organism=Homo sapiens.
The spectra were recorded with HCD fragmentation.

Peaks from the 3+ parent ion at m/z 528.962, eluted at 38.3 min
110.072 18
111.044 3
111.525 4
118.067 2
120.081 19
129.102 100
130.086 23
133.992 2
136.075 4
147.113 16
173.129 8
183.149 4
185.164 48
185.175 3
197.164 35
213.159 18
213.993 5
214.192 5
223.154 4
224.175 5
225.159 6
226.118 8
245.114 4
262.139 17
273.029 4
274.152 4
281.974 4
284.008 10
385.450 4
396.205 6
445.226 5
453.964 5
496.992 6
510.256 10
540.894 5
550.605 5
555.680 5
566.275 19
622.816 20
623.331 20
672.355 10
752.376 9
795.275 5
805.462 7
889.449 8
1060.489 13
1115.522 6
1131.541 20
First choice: KIVIAGNHELTFDK [firm, 99%]
Mods: none; Elemental formula: C72H117N19O21; Calculated mass: 1583.8671 Da; Cleavages seen: 10 of 13; Protein's organism: Homo sapiens; Precursor neutral mass: 1583.864 Da
Peak assignments: 129.10 -> y1-H2O; 185.16 -> int(IV-CO); 130.09 -> y1-NH3; 1131.54 -> y10; 623.33 -> y5; 622.82 -> y11^2+; 120.08 -> imm. F; 566.28 -> y10^2+; 213.16 -> int(IV); 110.07 -> imm. H; 262.14 -> y2; 147.11 -> y1; 1060.49 -> y9; 672.36 -> y12^2+; 510.26 -> y4; 752.38 -> y6; 889.45 -> y7; 225.16 -> b2-NH3; 214.19 -> a2; 224.18 -> b2-H2O; 445.23 -> y7^2+; 245.11 -> y2-NH3